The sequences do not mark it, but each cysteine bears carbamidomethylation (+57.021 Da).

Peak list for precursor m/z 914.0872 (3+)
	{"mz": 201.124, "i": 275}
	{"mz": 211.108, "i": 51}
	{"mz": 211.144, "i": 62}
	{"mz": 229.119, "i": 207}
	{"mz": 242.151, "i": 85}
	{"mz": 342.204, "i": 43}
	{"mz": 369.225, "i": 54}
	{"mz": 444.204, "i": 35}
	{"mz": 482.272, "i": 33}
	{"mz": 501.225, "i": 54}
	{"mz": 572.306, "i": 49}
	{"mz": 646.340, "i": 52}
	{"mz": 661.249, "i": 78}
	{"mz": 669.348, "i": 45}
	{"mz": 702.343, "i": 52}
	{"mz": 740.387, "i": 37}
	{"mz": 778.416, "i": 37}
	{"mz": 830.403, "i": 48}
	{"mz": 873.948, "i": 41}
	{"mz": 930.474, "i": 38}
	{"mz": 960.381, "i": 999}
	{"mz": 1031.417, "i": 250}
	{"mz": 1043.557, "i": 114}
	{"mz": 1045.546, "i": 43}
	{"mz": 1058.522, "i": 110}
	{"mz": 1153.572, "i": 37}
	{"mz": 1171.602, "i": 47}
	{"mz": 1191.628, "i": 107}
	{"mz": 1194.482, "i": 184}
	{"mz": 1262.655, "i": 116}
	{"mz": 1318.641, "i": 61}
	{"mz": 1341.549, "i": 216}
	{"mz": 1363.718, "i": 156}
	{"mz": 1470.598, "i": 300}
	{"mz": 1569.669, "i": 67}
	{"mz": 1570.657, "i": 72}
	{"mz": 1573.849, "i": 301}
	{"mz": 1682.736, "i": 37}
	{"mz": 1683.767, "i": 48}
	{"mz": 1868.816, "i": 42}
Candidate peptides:
#1 EVIQSDSLWLVEFYAP[Oxidation]WCGHCK | 45%
#2 EVIQSDSLWLVEFYAPW[Oxidation]CGHCK | 25%
#3 another sequence or form | 30%
Precursor neutral mass: 2739.240 Da
Peak annotations under the best match:
201.124	a2
211.108	b2-H2O
229.119	b2
242.151	int(IQ)
342.204	b3
444.204	y3
501.225	y4
661.249	y5
960.381	y7
1031.417	y8
1058.522	b9
1153.572	b10-H2O
1171.602	b10
1194.482	y9
1341.549	y10
1470.598	y11
1569.669	y12
1682.736	y13
1868.816	y14

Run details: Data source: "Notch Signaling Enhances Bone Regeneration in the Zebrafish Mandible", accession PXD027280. Source organism: Danio rerio. The study asks how Notch signaling affects bone regeneration after mandibular injury in zebrafish, using pharmacological Notch inhibition and conditional transgenic Notch stimulation. Proteomics of the regenerating mandible tissue was used to examine how Notch shapes the metabolic landscape of the callus. Homogenized mandible tissue protein (200 µg) digested by FASP with LysC and trypsin, C18 desalted; nanoUPLC 180 min reversed-phase gradient on Q Exactive HF, positive ESI, Top15 data-dependent HCD. Sample conditions: material: regenerating mandible tissue. The sample was digested using trypsin. The instrument used was Q Exactive HF. Charge deconvolution was applied to those fragments whose charge was readable.